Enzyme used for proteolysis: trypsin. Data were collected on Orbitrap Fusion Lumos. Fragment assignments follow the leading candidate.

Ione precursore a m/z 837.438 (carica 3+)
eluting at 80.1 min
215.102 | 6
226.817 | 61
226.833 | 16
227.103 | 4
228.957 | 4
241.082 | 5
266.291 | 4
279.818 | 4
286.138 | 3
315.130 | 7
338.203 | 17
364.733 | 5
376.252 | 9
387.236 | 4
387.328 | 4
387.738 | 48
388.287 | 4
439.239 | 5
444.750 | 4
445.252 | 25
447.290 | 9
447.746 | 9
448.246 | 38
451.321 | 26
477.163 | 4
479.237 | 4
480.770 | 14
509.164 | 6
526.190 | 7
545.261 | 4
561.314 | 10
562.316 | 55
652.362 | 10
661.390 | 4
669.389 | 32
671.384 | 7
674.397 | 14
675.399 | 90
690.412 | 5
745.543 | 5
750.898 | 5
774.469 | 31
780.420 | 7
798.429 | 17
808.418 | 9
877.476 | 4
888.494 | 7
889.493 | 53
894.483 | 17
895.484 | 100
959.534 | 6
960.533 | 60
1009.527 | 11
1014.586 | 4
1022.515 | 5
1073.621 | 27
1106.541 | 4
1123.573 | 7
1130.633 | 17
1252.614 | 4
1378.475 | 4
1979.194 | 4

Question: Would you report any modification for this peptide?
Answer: Yes, a TMTpro tag on the N-terminus, dioxidation on W16 and a TMTpro tag on K17.

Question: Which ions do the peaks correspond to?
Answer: internal VD at 215.102 | internal PE at 227.103 | internal VDA at 286.138 | internal GQE at 315.130 | b1+ at 376.252 | y4-H2O++ at 439.239 | b2+ at 447.290 | y4++ at 448.246 | y1+ at 451.321 | b3+ at 562.316 | y2-NH3+ at 652.362 | y2+ at 669.389 | b4+ at 675.399 | b5+ at 774.469 | y3-H2O+ at 780.420 | y3+ at 798.429 | y4-H2O+ at 877.476 | b6+ at 889.493 | y4+ at 895.484 | b7+ at 960.533 | y5+ at 1009.527 | b8+ at 1073.621 | y6-NH3+ at 1106.541 | y6+ at 1123.573 | b9+ at 1130.633 | y7+ at 1252.614

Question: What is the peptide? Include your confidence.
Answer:
* [+304.2071]-AADLVDALGQENNPEW[+31.9898]K[+304.2071], probability 90%

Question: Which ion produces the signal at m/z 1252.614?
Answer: Assignment for m/z 1252.614: y7+, i.e. the last 7 residues (ENNPEWK), charge 1+.

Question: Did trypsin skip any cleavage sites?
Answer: No, none.

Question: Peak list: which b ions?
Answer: b1, b2, b3, b4, b5, b6, b7, b8 and b9.